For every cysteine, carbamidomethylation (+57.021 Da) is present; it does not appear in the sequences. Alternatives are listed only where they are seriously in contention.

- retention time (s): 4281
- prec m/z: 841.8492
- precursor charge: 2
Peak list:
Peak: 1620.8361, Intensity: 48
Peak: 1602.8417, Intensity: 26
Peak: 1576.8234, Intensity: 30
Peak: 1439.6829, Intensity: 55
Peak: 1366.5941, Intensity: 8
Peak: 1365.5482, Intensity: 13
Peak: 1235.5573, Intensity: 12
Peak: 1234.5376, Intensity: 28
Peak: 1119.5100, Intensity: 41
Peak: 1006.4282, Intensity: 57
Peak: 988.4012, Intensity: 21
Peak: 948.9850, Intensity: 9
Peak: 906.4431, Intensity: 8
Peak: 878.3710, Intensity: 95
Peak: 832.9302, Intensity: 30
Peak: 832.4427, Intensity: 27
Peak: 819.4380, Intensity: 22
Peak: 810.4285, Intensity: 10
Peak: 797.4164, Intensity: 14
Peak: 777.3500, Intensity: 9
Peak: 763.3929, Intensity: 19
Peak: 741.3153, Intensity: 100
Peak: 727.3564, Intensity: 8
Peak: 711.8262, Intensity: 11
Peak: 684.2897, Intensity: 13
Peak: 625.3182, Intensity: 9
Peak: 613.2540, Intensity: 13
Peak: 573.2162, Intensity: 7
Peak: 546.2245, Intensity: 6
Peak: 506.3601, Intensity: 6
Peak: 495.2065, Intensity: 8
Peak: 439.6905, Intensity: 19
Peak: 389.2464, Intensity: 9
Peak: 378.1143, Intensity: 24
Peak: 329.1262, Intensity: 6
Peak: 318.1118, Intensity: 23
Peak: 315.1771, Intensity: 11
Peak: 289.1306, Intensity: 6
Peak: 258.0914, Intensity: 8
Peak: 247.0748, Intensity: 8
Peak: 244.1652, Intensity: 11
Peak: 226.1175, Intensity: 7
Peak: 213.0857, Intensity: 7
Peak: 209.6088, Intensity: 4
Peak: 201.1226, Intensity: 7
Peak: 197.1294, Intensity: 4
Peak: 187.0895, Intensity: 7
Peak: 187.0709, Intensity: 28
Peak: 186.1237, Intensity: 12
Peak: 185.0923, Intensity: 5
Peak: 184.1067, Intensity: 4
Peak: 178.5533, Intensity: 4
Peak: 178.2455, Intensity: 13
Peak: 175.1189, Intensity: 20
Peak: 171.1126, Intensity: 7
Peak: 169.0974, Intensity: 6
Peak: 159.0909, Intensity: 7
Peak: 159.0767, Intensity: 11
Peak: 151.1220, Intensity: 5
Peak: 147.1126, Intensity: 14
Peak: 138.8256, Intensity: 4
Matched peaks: 741.3153 is y6; 878.3710 is y7; 1006.4282 is y8; 1119.5100 is y9; 1234.5376 is y10; 187.0709 is b2; 378.1143 is MMD internal; 318.1118 is b3; 175.1189 is y1; 439.6905 is y7^2; 613.2540 is y4; 684.2897 is y5; 159.0767 is a2; 247.0748 is MD internal; 495.2065 is y8-17^2; 289.1306 is y2-17
Top hit: GEMMDLQHGACFMR [confident]
PTMs: only the fixed ones
Mass error: +0.3 ppm
Share of listed intensity explained: 46%
Bonds covered: 10 of 13
Neutral mass: 1681.684 Da

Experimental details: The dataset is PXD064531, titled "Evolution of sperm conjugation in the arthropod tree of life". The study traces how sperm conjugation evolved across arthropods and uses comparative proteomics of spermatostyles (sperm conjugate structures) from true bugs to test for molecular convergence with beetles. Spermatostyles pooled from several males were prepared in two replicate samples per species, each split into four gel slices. Enzyme: trypsin. Data were collected on Orbitrap Fusion Lumos.